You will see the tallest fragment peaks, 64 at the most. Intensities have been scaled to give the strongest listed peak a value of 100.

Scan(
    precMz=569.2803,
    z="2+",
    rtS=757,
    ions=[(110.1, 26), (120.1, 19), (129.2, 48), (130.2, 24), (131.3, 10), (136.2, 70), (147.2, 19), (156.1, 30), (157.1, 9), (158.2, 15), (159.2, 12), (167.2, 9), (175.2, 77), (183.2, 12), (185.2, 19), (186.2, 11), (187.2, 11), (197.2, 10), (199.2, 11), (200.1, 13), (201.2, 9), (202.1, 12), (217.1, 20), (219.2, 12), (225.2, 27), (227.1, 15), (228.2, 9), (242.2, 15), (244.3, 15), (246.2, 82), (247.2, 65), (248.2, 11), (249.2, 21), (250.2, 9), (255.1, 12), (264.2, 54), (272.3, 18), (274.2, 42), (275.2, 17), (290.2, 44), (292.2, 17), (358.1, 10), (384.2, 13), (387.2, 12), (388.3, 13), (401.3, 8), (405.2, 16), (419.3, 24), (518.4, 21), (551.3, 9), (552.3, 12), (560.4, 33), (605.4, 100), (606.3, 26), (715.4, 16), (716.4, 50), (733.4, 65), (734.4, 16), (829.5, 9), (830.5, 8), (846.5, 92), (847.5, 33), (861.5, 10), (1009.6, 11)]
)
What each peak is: 136.2 -> immonium Y | 158.2 -> y_1-NH3 | 175.2 -> y_1 | 264.2 -> a_2 | 274.2 -> b_2-H2O | 290.2 -> y_2 | 292.2 -> b_2 | 387.2 -> b_3-H2O | 388.3 -> b_3-NH3 | 401.3 -> y_3-H2O | 405.2 -> b_3 | 419.3 -> y_3 | 518.4 -> y_4 | 560.4 -> prec-H2O^2 | 605.4 -> y_5 | 606.3 -> y_5 13C | 716.4 -> y_6-NH3 | 733.4 -> y_6 | 734.4 -> y_6 13C | 829.5 -> y_7-NH3 | 846.5 -> y_7 | 847.5 -> y_7 13C | 1009.6 -> y_8
Candidate peptides:
  QYLQSVEDR (confident)
Mods: none
Elemental formula: C48H76N14O18
Monoisotopic mass: 1136.5462 Da
Bond coverage: 8 of 8
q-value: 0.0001
Observed mass: 1136.546 Da
Stretches of unproven order: none

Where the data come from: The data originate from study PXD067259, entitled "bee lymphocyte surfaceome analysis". The sample was obtained from Apis mellifera. Sample conditions: material: hemocytes; extract: cell-surface tryptic shaving peptides. Enzyme used for proteolysis: trypsin. Mass spectrometer Orbitrap Exploris 240, fragmentation HCD. Fragments were measured at unit resolution, so match them within 0.5 m/z.